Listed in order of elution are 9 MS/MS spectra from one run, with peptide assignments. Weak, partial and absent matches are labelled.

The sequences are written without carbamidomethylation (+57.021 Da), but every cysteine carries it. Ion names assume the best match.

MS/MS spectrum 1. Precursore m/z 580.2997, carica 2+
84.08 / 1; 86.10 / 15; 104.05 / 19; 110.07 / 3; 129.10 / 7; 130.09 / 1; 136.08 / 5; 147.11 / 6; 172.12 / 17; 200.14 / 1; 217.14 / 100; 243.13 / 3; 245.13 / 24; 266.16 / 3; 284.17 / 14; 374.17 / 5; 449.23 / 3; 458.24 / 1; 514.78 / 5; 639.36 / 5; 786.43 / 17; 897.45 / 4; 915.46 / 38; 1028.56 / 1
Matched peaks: 147.11: y_1 +K | 284.17: y_2 +H | 639.36: y_5 +QQV | 786.43: y_6 +F | 915.46: y_7 +E | 458.24: y_7++ | 1028.56: y_8 +I | 514.78: y_8++ | 245.13: b_2 +MI | 374.17: b_3 +E | 129.10: y_1-H2O | 130.09: y_1-NH3 | 266.16: y_2-H2O | 897.45: y_7-H2O | 449.23: y_7-H2O++ | 217.14: a_2 | 243.13: int IE | 84.08: Imm-K-NH3 | 86.10: Imm-L/I | 104.05: Imm-M | 110.07: Imm-H
Ranking:
- MIEFQQVHK - 99%
Theoretical neutral mass: 1158.5856 Da
Error: -0.6 ppm
Residues the ladder does not order: Q5-V7

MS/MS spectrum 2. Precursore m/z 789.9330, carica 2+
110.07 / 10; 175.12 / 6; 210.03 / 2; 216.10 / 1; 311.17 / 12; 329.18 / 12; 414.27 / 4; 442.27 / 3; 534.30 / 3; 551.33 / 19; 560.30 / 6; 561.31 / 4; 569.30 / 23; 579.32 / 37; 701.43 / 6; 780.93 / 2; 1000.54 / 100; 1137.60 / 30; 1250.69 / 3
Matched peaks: 175.12: y_1 +R | 701.43: y_6 | 1000.54: y_9 +PSD | 1137.60: y_10 +H | 569.30: y_10++ | 1250.69: y_11 +L | 216.10: b_3 +GAS | 329.18: b_4 +L | 442.27: b_5 +L | 579.32: b_6 +H | 560.30: y_10-H2O++ | 311.17: b_4-H2O | 561.31: b_6-H2O | 414.27: a_5 | 551.33: a_6 | 780.93: precursor-H2O++ | 110.07: Imm-H
Ranking:
- GASLLHPSDVAKVER - 90%
Theoretical neutral mass: 1577.8526 Da
Error: -0.7 ppm
Residues the ladder does not order: G1-S3, P7-D9, V10-E14

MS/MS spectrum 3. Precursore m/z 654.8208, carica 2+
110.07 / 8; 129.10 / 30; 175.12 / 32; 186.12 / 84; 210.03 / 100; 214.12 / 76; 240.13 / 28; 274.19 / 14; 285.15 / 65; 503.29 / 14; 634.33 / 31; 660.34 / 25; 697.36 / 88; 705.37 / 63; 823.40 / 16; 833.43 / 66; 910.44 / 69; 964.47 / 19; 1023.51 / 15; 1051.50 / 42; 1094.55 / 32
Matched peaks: 175.12: y_1 +R | 274.19: y_2 +V | 503.29: y_4 +TQ | 634.33: y_5 +M | 705.37: y_6 +A | 833.43: y_7 +Q | 964.47: y_8 +M | 1051.50: y_9 +S | 240.13: b_3-H2O
Ranking:
- ASVSMQAMTQVR - 99%
Theoretical neutral mass: 1307.6326 Da
Error: -4.2 ppm
Residues the ladder does not order: A1-V3, T9-Q10
Further peaks fit a co-eluting peptide: NVALSYASGVGGGR (2+), giving 214.12: b_2 | 285.15: b_3 | 660.34: y_8 | 823.40: y_9 | 910.44: y_10 | 1094.55: y_12

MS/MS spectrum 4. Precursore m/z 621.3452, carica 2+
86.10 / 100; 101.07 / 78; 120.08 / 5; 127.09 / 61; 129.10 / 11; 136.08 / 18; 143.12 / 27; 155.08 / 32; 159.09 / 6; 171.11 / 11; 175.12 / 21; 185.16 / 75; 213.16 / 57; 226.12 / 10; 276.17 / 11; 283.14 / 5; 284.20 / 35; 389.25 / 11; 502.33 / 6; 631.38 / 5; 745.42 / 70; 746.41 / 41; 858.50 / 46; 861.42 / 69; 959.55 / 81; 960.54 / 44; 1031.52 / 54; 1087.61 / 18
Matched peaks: 175.12: y_1 +R | 276.17: y_2 +T | 389.25: y_3 +L | 502.33: y_4 +L | 631.38: y_5 +E | 745.42: y_6 +N | 858.50: y_7 +L | 959.55: y_8 +T | 1087.61: y_9 +Q | 155.08: b_2 +GP | 283.14: b_3 +Q | 127.09: a_2 | 226.12: int PQ | 86.10: Imm-L/I | 101.07: Imm-Q
Ranking:
- GPQTLNELLTR - 65%
- GPQTINELLTR - 30%

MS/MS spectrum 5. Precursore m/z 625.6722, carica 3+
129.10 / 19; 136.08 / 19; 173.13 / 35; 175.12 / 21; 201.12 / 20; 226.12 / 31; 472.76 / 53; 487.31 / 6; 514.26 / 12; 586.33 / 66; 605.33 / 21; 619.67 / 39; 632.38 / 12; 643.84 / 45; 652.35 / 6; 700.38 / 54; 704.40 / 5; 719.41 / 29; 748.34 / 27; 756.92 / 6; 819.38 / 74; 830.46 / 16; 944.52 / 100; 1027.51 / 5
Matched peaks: 175.12: y_1 +R | 487.31: y_4 +VGR | 586.33: y_11++ | 643.84: y_12++ +D | 700.38: y_13++ +L | 756.92: y_14++ +L | 830.46: y_15++ +F | 619.67: precursor-H2O+++
Ranking:
- QSFLLDGTLANLDVGRR - 90%
Theoretical neutral mass: 1874.0010 Da
Error: -3.3 ppm
Residues the ladder does not order: Q1-S2, G7-D13, V14-R16

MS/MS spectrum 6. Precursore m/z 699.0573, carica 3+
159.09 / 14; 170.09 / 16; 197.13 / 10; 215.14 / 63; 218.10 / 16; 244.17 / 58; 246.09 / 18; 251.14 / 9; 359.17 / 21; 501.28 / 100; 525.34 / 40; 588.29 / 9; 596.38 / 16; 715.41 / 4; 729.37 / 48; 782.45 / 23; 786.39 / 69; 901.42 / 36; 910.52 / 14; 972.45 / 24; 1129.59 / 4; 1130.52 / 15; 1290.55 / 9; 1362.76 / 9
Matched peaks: 244.17: y_2 +PK | 525.34: y_5 +PAL | 596.38: y_6 +A | 782.45: y_7 +W | 910.52: y_8 +Q | 1362.76: y_12 | 215.14: a_2 | 159.09: Imm-W
Ranking:
- EIGSFAKPELIQWAPALPK - 90%
Theoretical neutral mass: 2094.1514 Da
Error: -0.6 ppm
Residues the ladder does not order: E1-K7, P8-I11, P15-L17, P18-K19

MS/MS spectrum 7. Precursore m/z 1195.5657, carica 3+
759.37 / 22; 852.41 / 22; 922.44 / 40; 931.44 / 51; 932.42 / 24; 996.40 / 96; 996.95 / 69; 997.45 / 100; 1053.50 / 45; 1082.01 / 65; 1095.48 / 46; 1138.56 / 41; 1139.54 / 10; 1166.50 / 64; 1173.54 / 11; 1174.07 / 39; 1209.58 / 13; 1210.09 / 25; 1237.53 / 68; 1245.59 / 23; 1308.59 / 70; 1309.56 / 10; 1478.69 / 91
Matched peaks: 996.40: y_8 | 1095.48: y_9 +V | 1166.50: y_10 +A | 1237.53: y_11 +A | 1308.59: y_12 +A | 1478.69: y_14 +GL | 759.37: b_14++ | 852.41: b_15++ +W | 931.44: b_17++ +SA | 996.95: b_18++ +M | 1053.50: b_19++ +L | 1082.01: b_20++ +G | 1138.56: b_21++ +L | 1174.07: b_22++ +A | 1209.58: b_23++ +A | 932.42: y_18-NH3++ | 922.44: b_17-H2O++ | 997.45: b_18++ iso1 | 1210.09: b_23++ iso1
Ranking:
- AAFEHAQAHQQLANWSAMLGLAAAVSQDDTM[Oxidation]QR as its M+1 isotope - 90%
Theoretical neutral mass: 3582.6732 Da
Residues the ladder does not order: A1-N14, S16-A17, S26-R33

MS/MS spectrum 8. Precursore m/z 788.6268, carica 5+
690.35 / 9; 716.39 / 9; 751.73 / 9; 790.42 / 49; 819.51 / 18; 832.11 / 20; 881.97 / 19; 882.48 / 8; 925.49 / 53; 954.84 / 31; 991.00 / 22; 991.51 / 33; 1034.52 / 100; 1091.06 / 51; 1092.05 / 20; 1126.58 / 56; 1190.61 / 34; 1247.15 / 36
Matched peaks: 881.97: y_16++ | 925.49: y_17++ +S | 991.00: y_18++ +M | 1034.52: y_19++ +S | 1091.06: y_20++ +L | 1126.58: y_21++ +A | 1190.61: y_22++ +Q | 1247.15: y_23++ +L | 819.51: b_8
Ranking:
- VIKPGPVQMAGPTAVLQALSMSGGLDKFADESEIKVVR - 60%

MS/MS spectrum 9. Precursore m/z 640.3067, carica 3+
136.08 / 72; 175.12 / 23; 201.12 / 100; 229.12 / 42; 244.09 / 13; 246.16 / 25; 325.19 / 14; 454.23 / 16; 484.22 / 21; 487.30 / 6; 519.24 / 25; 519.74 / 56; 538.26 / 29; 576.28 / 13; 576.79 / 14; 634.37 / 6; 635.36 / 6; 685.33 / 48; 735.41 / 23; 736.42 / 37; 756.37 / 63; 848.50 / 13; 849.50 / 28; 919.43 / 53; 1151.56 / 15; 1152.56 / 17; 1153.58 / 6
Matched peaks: 175.12: y_1 +R | 246.16: y_2 +A | 538.26: y_4 +YE | 685.33: y_5 +F | 756.37: y_6 +A | 919.43: y_7 +Y | 229.12: b_2 +DI | 201.12: a_2 | 136.08: Imm-Y
Ranking:
- DILADEETLYAFYEAR - 90%
Theoretical neutral mass: 1917.8996 Da
Error: -0.7 ppm
Residues the ladder does not order: D1-I2, L3-L9, Y13-E14

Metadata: Taxonomy: Pseudomonas putida KT2440. Recorded for this sample: strain: PaW85 (KT2440 isogenic); material: whole cells; genotype: wild type; medium: M9 glucose + casamino acids; time: mid-log phase. Digestion: trypsin. Acquired on LTQ Orbitrap XL.